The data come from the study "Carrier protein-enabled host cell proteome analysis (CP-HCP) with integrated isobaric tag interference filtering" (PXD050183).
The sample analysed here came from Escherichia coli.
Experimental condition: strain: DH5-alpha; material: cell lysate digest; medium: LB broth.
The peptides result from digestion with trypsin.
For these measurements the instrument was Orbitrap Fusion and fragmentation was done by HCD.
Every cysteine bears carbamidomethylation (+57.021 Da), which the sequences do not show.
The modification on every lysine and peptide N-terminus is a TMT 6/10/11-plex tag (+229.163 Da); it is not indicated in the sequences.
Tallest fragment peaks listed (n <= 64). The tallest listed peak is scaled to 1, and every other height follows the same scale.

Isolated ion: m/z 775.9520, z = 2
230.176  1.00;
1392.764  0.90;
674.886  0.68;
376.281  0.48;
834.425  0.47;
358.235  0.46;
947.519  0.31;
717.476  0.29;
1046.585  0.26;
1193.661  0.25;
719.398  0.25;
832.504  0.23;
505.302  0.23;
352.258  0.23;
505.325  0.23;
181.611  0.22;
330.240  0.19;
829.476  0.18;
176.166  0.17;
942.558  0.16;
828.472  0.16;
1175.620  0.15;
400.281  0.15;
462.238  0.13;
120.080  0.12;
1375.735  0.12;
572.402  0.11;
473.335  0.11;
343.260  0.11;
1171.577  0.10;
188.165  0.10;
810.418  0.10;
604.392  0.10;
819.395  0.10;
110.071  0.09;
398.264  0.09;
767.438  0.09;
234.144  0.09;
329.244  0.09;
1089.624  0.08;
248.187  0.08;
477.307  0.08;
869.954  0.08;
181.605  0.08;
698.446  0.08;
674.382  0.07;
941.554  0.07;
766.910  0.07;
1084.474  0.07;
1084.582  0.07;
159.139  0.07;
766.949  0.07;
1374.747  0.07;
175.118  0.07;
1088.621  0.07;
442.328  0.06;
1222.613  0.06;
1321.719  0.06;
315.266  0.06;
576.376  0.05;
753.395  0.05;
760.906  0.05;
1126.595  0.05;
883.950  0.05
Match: QFVDDLVEK
Match probability: 99%
Not ruled out: none
Calculated mass: 1549.8758 Da
Explained intensity: 39%
Bond coverage: 7 of 8
Organism: Escherichia coli
Fragment ions: 376.281 = y1 | 834.425 = b5 | 358.235 = b1 | 947.519 = b6 | 717.476 = y4 | 1046.585 = b7 | 1193.661 = y8 | 719.398 = b4 | 832.504 = y5 | 505.302 = b2 | 505.325 = y2 | 330.240 = a1 | 1175.620 = b8 | 120.080 = immonium F | 604.392 = y3 | 767.438 = parent-NH3^2 | 477.307 = a2 | 766.949 = parent-H2O^2 | 576.376 = a3